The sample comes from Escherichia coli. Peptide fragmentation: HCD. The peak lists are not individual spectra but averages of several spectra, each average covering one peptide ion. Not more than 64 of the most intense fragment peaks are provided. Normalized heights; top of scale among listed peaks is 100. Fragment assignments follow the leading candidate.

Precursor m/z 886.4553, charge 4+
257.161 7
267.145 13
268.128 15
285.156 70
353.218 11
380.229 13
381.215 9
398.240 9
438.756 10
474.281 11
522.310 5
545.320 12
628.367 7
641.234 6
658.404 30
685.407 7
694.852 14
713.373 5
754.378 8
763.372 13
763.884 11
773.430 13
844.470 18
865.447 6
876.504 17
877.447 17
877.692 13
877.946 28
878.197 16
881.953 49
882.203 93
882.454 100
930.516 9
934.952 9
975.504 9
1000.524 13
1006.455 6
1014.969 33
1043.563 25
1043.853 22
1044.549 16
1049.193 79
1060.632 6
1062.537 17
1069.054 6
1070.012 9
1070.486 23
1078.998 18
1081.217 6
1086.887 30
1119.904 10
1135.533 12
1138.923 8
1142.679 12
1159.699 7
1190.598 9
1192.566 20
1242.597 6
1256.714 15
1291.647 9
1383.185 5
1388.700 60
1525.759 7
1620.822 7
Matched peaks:
474.281 → y3
545.320 → y4
658.404 → y5
773.430 → y6
844.470 → y7
975.504 → y8
1062.537 → y9
1190.598 → y10
1291.647 → y11
1388.700 → y12
694.852 → y12(2+)
1525.759 → y13
877.447 → y15(2+)
934.952 → y16(2+)
1014.969 → y17(2+)
1078.998 → y18(2+)
1135.533 → y19(2+)
1192.566 → y20(2+)
1049.193 → y27(3+)
1086.887 → y28(3+)
1119.904 → y29(3+)
1138.923 → y30(3+)
285.156 → b3
398.240 → b4
876.504 → b8
438.756 → b8(2+)
1060.632 → b10
1159.699 → b11
754.378 → y13-H2O(2+)
1006.455 → y17-NH3(2+)
1070.486 → y18-NH3(2+)
1620.822 → y28-H2O(2+)
267.145 → b3-H2O
268.128 → b3-NH3
380.229 → b4-H2O
381.215 → b4-NH3
930.516 → b9-NH3
1142.679 → b11-NH3
1256.714 → b12-NH3
628.367 → b12-H2O(2+)
685.407 → b13-NH3(2+)
1000.524 → b18-H2O(2+)
1069.054 → b19-H2O(2+)
257.161 → a3
881.953 → p-H2O(4+)
882.203 → p-NH3(4+)
877.946 → y15(2+) iso1
882.454 → p-NH3(4+) iso1
Suggested sequence: QGVLPQRPALVNLQC(cam)DIDHPTQSMADLAWLR (secure)
PTMs: carbamidomethylation on C15 | Theoretical neutral mass: 3541.7922 Da | Species: Escherichia coli | Order not shown by the fragments: P5-P8, A9-L10, I17-D18, W29-R31